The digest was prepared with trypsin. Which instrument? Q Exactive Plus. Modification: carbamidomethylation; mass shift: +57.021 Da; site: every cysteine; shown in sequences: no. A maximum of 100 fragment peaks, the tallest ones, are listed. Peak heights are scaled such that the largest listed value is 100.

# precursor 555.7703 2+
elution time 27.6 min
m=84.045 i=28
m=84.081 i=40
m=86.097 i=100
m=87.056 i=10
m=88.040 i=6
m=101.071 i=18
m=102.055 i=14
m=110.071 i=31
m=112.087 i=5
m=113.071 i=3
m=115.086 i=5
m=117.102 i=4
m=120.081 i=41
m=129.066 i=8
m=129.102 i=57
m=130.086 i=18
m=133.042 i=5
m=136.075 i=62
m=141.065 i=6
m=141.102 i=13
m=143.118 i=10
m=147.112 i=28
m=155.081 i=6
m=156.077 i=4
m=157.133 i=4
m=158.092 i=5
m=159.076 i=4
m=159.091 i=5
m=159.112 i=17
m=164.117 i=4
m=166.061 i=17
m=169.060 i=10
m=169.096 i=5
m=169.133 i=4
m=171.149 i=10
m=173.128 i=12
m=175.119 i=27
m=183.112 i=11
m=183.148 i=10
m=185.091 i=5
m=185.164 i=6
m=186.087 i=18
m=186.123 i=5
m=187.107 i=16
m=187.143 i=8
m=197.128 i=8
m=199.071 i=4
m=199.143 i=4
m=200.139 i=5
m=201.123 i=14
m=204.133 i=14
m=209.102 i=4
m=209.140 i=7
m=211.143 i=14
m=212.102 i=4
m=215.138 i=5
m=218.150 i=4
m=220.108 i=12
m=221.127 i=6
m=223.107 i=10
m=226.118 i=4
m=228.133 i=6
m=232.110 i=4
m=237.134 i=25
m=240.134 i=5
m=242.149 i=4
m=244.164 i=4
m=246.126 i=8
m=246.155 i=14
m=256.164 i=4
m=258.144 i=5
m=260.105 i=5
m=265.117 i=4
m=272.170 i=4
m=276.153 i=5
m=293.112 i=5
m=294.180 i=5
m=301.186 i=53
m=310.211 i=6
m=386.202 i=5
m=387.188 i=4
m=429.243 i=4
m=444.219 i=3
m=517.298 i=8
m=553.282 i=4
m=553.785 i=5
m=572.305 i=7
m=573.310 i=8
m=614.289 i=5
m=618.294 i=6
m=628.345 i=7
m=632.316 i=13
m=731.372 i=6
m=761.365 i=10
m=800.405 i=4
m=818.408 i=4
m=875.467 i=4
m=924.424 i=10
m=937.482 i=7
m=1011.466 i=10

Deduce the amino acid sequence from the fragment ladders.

At charge 2+, a precursor m/z of 555.7703 gives a neutral mass of 1109.526 Da.

y ladder as read from the C-terminus, with water plus a proton (19.018) as the base:
y1 147.112: +128.094 = K
y2 276.153: +129.041 = E
y4 517.298: +241.145 = a gap that could be L/I + Q
y5 632.316: +115.018 = D
y6 761.365: +129.049 = E
y7 924.424: +163.059 = Y
y8 1011.466: +87.042 = S
How far from the last y ion to MH+? 99.07 = V

That gives VSYED[gap 241.145]EK; these steps do not settle the rest.

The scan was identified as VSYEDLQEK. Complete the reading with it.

Gap 241.145 -> LQ (241.143)
Total: 1109.524 Da calculated, 1109.526 Da from the precursor.

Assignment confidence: 0.99
Assigned peaks: {"imm(L/I)": 86.097, "imm(Y)": 136.075, "y1-H2O": 129.102, "imm(K-NH3)": 84.081, "imm(E-H2O)": 84.045, "y1": 147.112, "imm(Q)": 101.071, "y1-NH3": 130.086, "a2": 159.112, "b2": 187.107, "imm(E)": 102.055, "y5": 632.316, "y6": 761.365, "y7": 924.424, "y8": 1011.466, "y4": 517.298, "imm(D)": 88.040, "y2": 276.153, "y3-H2O": 386.202, "y2-H2O": 258.144, "b2-H2O": 169.096, "y3-NH3": 387.188}